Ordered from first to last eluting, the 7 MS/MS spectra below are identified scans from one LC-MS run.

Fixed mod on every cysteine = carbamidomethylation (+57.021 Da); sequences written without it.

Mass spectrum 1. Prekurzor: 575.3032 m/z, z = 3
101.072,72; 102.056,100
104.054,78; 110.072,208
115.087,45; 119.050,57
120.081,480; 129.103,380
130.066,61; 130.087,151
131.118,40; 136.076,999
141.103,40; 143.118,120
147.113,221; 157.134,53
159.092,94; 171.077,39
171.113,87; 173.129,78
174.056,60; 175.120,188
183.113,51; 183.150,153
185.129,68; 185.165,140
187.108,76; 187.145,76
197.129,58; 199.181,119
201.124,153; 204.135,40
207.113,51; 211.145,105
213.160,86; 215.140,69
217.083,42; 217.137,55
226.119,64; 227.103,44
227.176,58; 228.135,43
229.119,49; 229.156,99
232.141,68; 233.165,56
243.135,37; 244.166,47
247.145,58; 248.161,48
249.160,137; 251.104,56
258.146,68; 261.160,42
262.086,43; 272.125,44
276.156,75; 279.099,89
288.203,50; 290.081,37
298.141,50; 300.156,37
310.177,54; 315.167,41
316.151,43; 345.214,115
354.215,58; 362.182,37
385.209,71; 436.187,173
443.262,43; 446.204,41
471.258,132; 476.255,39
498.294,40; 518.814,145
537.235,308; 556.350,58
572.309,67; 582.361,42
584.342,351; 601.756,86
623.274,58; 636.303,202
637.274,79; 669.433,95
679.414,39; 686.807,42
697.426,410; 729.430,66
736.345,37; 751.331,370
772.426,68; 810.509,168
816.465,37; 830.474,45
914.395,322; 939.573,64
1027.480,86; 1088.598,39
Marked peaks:
| m/z | ion |
|---|---|
| 147.113 | y1 +K |
| 276.156 | y2 +E |
| 436.187 | y3 +C |
| 537.235 | y4 +T |
| 636.303 | y5 +V |
| 751.331 | y6 +D |
| 914.395 | y7 +Y |
| 1027.480 | y8 +L |
| 315.167 | b3 +KAD |
| 471.258 | b5 +GV |
| 584.342 | b6 +L |
| 697.426 | b7 +L |
| 810.509 | b8 +L |
| 1088.598 | b10 +YD |
| 129.103 | y1-H2O |
| 130.087 | y1-NH3 |
| 258.146 | y2-H2O |
| 183.113 | b2-NH3 |
| 298.141 | b3-NH3 |
| 679.414 | b7-H2O |
| 443.262 | a5 |
| 556.350 | a6 |
| 669.433 | a7 |
| 173.129 | internal VT-CO |
| 185.165 | internal VL-CO |
| 199.181 | internal LL-CO |
| 201.124 | internal VT |
| 213.160 | internal VL |
| 227.176 | internal LL |
| 251.104 | internal YD-CO |
| 262.086 | internal TC |
| 272.125 | internal DGV |
| 279.099 | internal YD |
| 290.081 | internal CE |
| 316.151 | internal DVT |
| 385.209 | internal DGVL |
| 102.056 | imm E |
| 136.076 | imm Y |
Peptide call: KADGVLLLYDVTCEK
Estimated confidence: confident
Alternatives: none in contention
PTMs: only the fixed ones
Intensity explained: 56%
Bonds covered: 11 of 14
Order not fixed by the main ion series: K1-D3, G4-V5

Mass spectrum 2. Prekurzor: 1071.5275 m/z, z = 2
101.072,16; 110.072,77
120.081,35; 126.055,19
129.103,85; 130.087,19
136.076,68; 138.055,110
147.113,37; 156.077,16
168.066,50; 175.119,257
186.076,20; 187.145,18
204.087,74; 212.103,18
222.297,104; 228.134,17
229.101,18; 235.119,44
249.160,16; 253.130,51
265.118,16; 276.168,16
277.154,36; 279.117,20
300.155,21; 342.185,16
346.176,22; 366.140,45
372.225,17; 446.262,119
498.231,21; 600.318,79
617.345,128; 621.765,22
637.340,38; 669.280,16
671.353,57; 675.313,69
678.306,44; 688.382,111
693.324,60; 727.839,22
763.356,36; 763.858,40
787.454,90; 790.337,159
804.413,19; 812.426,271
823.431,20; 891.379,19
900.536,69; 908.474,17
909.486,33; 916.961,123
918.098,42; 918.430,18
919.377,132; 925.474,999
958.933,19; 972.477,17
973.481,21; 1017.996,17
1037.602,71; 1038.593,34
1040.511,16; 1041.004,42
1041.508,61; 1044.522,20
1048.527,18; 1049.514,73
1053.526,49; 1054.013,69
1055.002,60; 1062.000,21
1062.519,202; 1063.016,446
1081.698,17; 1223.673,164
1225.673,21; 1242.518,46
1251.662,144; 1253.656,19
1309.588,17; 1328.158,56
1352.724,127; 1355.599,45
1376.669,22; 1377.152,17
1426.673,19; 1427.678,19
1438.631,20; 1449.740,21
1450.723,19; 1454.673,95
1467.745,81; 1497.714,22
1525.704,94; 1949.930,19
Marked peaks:
| m/z | ion |
|---|---|
| 175.119 | y1 +R |
| 276.168 | y2 +T |
| 617.345 | y5 +PML |
| 688.382 | y6 +A |
| 787.454 | y7 +V |
| 900.536 | y8 +L |
| 1037.602 | y9 +H |
| 1223.673 | y10 +W |
| 1352.724 | y11 +E |
| 1467.745 | y12 +D |
| 812.426 | y13++ +R |
| 925.474 | y15++ +PE |
| 675.313 | b5 |
| 790.337 | b6 +D |
| 919.377 | b7 +E |
| 1242.518 | b9 +WH |
| 621.765 | b9++ |
| 1355.599 | b10 +L |
| 678.306 | b10++ |
| 1454.673 | b11 +V |
| 727.839 | b11++ |
| 1525.704 | b12 +A |
| 763.356 | b12++ |
| 372.225 | y3-NH3 |
| 600.318 | y5-NH3 |
| 671.353 | y6-NH3 |
| 1449.740 | y12-H2O |
| 1450.723 | y12-NH3 |
| 916.961 | y15-NH3++ |
| 1949.930 | b16-H2O |
| 265.118 | a2 |
| 1426.673 | a11 |
| 1497.714 | a12 |
| 1062.519 | p-H2O++ |
| 1063.016 | p-NH3++ |
| 229.101 | internal PM |
| 342.185 | internal PML |
| 498.231 | internal PERD |
| 110.072 | imm H |
| 136.076 | imm Y |
| 763.858 | b12++ isotope |
| 1427.678 | a11 isotope |
Peptide call: YEPERDEWHLVAPMLTR
Estimated confidence: confident
Alternatives: none in contention
PTMs: none
Intensity explained: 67%
Bonds covered: 12 of 16
Order not fixed by the main ion series: Y1-E2, P3-E4, P13-L15

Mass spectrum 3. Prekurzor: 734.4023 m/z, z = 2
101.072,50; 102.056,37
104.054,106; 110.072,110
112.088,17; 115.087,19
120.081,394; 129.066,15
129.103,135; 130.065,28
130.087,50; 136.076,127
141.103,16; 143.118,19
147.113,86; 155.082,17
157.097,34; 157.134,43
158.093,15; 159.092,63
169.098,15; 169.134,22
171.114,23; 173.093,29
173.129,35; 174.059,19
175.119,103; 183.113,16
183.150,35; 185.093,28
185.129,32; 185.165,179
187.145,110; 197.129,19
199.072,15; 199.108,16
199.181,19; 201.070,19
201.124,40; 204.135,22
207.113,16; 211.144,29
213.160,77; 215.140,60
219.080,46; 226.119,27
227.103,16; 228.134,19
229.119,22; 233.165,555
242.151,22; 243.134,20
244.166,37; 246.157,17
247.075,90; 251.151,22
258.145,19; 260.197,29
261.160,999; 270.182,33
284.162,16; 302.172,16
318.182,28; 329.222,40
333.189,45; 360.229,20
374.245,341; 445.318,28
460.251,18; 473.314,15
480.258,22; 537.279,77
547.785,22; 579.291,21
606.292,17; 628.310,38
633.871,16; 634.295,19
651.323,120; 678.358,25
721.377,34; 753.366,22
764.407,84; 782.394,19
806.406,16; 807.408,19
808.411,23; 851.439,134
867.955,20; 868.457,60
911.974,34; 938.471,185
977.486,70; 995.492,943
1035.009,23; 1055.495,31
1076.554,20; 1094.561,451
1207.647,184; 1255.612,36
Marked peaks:
| m/z | ion |
|---|---|
| 175.119 | y1 +R |
| 333.189 | y3 +GT |
| 480.258 | y4 +F |
| 537.279 | y5 +G |
| 651.323 | y6 +N |
| 764.407 | y7 +L |
| 851.439 | y8 +S |
| 938.471 | y9 +S |
| 995.492 | y10 +G |
| 1094.561 | y11 +V |
| 547.785 | y11++ |
| 1207.647 | y12 +L |
| 261.160 | b2 +LF |
| 374.245 | b3 +L |
| 473.314 | b4 +V |
| 158.093 | y1-NH3 |
| 634.295 | y6-NH3 |
| 977.486 | y10-H2O |
| 1076.554 | y11-H2O |
| 233.165 | a2 |
| 445.318 | a4 |
| 129.103 | internal VG-CO |
| 157.097 | internal VG |
| 173.129 | internal SL-CO |
| 183.113 | internal SL-H2O |
| 185.165 | internal LV-CO |
| 201.124 | internal SL |
| 213.160 | internal LV |
| 228.134 | internal LN |
| 270.182 | internal LVG |
| 360.229 | internal FLV |
| 112.088 | imm R-NH3 |
| 120.081 | imm F |
Peptide call: LFLVGSSLNGFGTR
Estimated confidence: confident
Alternatives: none in contention
PTMs: none
Intensity explained: 71%
Bonds covered: 11 of 13
Order not fixed by the main ion series: L1-F2, G12-T13

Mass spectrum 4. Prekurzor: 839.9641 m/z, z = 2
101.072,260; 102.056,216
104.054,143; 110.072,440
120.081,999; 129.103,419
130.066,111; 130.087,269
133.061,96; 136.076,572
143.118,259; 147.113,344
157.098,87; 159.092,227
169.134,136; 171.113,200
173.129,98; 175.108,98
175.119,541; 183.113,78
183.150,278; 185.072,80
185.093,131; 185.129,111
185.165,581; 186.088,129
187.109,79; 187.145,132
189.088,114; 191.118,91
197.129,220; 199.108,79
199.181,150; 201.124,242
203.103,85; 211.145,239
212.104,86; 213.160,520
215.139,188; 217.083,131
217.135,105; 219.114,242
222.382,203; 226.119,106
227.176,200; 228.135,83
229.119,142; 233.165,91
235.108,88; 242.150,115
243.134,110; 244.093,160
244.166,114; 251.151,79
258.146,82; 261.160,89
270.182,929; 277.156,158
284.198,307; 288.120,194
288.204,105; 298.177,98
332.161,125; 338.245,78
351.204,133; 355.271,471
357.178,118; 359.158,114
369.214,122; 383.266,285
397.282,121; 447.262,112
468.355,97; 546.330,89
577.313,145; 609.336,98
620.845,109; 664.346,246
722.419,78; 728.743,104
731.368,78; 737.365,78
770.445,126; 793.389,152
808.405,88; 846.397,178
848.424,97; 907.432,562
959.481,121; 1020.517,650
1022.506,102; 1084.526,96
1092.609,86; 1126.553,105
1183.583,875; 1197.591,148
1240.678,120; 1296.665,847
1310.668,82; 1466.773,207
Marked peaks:
| m/z | ion |
|---|---|
| 175.119 | y1 +R |
| 288.204 | y2 +L |
| 577.313 | y5 +GTM |
| 664.346 | y6 +S |
| 793.389 | y7 +E |
| 907.432 | y8 +N |
| 1020.517 | y9 +L |
| 1183.583 | y10 +Y |
| 1296.665 | y11 +L |
| 1466.773 | y13 +GI |
| 213.160 | b2 +LV |
| 270.182 | b3 +G |
| 383.266 | b4 +I |
| 185.165 | a2 |
| 355.271 | a4 |
| 284.198 | internal GIL |
| 357.178 | internal LNE |
| 447.262 | internal GILY |
| 102.056 | imm E |
| 104.054 | imm M |
| 136.076 | imm Y |
Peptide call: LVGILYLNESGTMLR
Estimated confidence: confident
Alternatives: none in contention
PTMs: none
Intensity explained: 42%
Bonds covered: 11 of 14
Order not fixed by the main ion series: L1-V2, G11-M13

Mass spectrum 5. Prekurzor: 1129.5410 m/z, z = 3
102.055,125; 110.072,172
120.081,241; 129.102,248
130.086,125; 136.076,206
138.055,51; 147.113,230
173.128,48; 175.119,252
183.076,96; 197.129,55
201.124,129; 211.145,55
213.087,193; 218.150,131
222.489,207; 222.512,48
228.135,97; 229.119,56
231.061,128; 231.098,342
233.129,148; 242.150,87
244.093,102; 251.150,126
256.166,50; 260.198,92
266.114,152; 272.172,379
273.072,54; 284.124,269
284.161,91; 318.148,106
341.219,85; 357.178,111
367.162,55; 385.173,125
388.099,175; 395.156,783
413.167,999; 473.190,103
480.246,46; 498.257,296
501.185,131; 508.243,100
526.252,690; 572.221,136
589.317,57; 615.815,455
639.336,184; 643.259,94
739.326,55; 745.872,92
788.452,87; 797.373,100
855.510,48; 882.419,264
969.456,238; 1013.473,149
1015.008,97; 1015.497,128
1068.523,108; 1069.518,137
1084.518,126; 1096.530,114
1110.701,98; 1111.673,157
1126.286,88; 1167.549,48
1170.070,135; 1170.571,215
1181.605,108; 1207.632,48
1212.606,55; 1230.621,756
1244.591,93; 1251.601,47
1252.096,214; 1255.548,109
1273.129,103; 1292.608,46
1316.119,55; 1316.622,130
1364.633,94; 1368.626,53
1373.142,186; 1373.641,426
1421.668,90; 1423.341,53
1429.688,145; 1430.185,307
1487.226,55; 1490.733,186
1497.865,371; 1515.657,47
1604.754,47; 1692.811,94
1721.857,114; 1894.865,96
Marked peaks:
| m/z | ion |
|---|---|
| 147.113 | y1 +K |
| 218.150 | y2 +A |
| 589.317 | y5 +EEL |
| 788.452 | y7 +AK |
| 1230.621 | y11 |
| 615.815 | y11++ |
| 1490.733 | y13 +PY |
| 745.872 | y13++ |
| 1015.008 | y18++ |
| 1096.530 | y19++ +Y |
| 1170.070 | y20++ +F |
| 1251.601 | y21++ +Y |
| 1316.119 | y22++ +E |
| 1373.142 | y23++ +N |
| 1429.688 | y24++ +L |
| 129.102 | y1-H2O |
| 130.086 | y1-NH3 |
| 201.124 | y2-NH3 |
| 1212.606 | y11-H2O |
| 1364.633 | y23-NH3++ |
| 183.076 | b2-NH3 |
| 284.124 | b3-NH3 |
| 413.167 | b4-NH3 |
| 357.178 | internal LNE |
| 102.055 | imm E |
| 110.072 | imm H |
| 120.081 | imm F |
| 136.076 | imm Y |
| 1170.571 | y20++ isotope |
| 1316.622 | y22++ isotope |
| 1373.641 | y23++ isotope |
| 1430.185 | y24++ isotope |
Peptide call: QATEVLNEYFYSHLSNPYPSEEAKEELAK
Estimated confidence: confident
Alternatives: none in contention
PTMs: none
Intensity explained: 42%
Bonds covered: 13 of 28
Order not fixed by the main ion series: Q1-V5, S12-N16, P17-Y18, P19-E22, A23-K24, E25-L27

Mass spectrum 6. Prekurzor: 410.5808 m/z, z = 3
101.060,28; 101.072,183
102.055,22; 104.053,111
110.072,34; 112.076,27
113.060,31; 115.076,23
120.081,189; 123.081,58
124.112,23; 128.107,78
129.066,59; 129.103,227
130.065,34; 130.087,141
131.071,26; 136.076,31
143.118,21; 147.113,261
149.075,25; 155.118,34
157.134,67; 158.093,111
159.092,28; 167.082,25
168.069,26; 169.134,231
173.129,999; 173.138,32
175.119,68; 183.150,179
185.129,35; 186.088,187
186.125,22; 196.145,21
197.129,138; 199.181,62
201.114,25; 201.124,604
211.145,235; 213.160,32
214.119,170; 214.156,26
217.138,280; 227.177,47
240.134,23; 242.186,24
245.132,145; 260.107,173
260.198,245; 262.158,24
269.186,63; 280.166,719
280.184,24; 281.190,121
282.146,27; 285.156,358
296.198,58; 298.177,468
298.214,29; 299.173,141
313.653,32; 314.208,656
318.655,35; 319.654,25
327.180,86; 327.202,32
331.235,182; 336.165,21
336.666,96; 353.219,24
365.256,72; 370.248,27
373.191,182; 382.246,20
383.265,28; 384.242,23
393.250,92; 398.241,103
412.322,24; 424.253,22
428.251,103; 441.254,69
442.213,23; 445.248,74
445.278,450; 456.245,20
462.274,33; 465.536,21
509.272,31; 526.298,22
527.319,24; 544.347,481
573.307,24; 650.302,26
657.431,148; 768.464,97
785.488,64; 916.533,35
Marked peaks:
| m/z | ion |
|---|---|
| 147.113 | y1 +K |
| 260.198 | y2 +L |
| 331.235 | y3 +A |
| 445.278 | y4 +N |
| 544.347 | y5 +V |
| 657.431 | y6 +I |
| 785.488 | y7 +Q |
| 393.250 | y7++ |
| 916.533 | y8 +M |
| 201.124 | b2 +SI |
| 314.208 | b3 +I |
| 445.248 | b4 +M |
| 573.307 | b5 +Q |
| 129.103 | y1-H2O |
| 130.087 | y1-NH3 |
| 242.186 | y2-H2O |
| 428.251 | y4-NH3 |
| 527.319 | y5-NH3 |
| 768.464 | y7-NH3 |
| 296.198 | b3-H2O |
| 173.129 | a2 |
| 157.134 | internal AL-CO |
| 158.093 | internal NA-CO |
| 185.129 | internal AL |
| 186.088 | internal NA |
| 186.125 | internal VN-CO |
| 199.181 | internal II-CO |
| 213.160 | internal IV |
| 214.119 | internal VN |
| 217.138 | internal IM-CO |
| 227.177 | internal II |
| 245.132 | internal IM |
| 260.107 | internal MQ |
| 285.156 | internal VNA |
| 299.173 | internal NAL |
| 327.202 | internal IVN |
| 373.191 | internal IMQ |
| 398.241 | internal IVNA |
| 101.072 | imm Q |
| 104.053 | imm M |
Peptide call: SIIMQIVNALK
Estimated confidence: confident
Alternatives: none in contention
PTMs: none
Intensity explained: 65%
Bonds covered: 9 of 10
Order not fixed by the main ion series: S1-I2

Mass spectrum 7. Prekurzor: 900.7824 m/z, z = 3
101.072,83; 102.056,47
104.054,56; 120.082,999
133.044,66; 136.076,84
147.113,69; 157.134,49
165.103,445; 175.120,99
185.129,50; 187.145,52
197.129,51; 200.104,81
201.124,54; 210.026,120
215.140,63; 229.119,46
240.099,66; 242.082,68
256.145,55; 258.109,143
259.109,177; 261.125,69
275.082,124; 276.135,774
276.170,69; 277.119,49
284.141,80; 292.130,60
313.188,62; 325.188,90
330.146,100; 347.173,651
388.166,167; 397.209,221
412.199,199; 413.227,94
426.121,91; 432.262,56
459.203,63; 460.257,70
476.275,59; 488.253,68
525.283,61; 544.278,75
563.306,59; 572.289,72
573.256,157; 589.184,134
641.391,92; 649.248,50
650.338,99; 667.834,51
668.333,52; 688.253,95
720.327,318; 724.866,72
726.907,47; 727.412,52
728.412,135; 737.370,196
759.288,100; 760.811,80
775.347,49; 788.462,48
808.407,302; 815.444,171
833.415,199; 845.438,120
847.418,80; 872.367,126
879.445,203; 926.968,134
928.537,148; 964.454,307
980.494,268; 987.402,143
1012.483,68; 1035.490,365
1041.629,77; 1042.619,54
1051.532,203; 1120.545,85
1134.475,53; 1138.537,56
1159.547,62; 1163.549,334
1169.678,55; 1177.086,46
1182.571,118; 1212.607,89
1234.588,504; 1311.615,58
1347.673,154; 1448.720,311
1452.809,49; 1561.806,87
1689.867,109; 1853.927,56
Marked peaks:
| m/z | ion |
|---|---|
| 175.120 | y1 +R |
| 276.170 | y2 +T |
| 413.227 | y3 +H |
| 573.256 | y4 +C |
| 720.327 | y5 +F |
| 833.415 | y6 +I |
| 964.454 | y7 +M |
| 1035.490 | y8 +A |
| 1163.549 | y9 +Q |
| 1234.588 | y10 +A |
| 1347.673 | y11 +I |
| 1448.720 | y12 +T |
| 724.866 | y12++ |
| 1561.806 | y13 +I |
| 1689.867 | y15 +GA |
| 845.438 | y15++ |
| 926.968 | y16++ +Y |
| 1120.545 | y19++ +CNL |
| 1177.086 | y20++ +L |
| 276.135 | b2 +FQ |
| 347.173 | b3 +A |
| 460.257 | b4 +L |
| 847.418 | b7 +CNL |
| 1138.537 | b10 +YGA |
| 808.407 | y14-NH3++ |
| 259.109 | b2-NH3 |
| 330.146 | b3-NH3 |
| 432.262 | a4 |
| 157.134 | internal AL-CO |
| 185.129 | internal AL |
| 187.145 | internal IT-CO |
| 197.129 | internal IT-H2O |
| 200.104 | internal QA |
| 215.140 | internal IT |
| 275.082 | internal CN |
| 292.130 | internal YGA |
| 313.188 | internal QAL |
| 388.166 | internal LCN |
| 459.203 | internal ALCN |
| 101.072 | imm Q |
| 104.054 | imm M |
| 120.082 | imm F |
| 133.044 | imm C(cam) |
| 136.076 | imm Y |
Peptide call: FQALCNLYGAITIAQAMIFCHTR selected as M+1
Estimated confidence: fairly confident
Alternatives: none in contention
PTMs: only the fixed ones
Intensity explained: 59%
Bonds covered: 18 of 22
Order not fixed by the main ion series: F1-Q2, C5-L7, G9-A10

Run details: The sample comes from Homo sapiens. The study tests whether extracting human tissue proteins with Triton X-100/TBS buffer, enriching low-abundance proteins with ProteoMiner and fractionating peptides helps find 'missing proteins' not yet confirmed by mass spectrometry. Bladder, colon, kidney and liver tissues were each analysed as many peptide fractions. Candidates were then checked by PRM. Sample details: material: bladder tissue; method: LC-MS/MS, Q Exactive HF. The proteins had been digested by trypsin. Peptides were fragmented with HCD.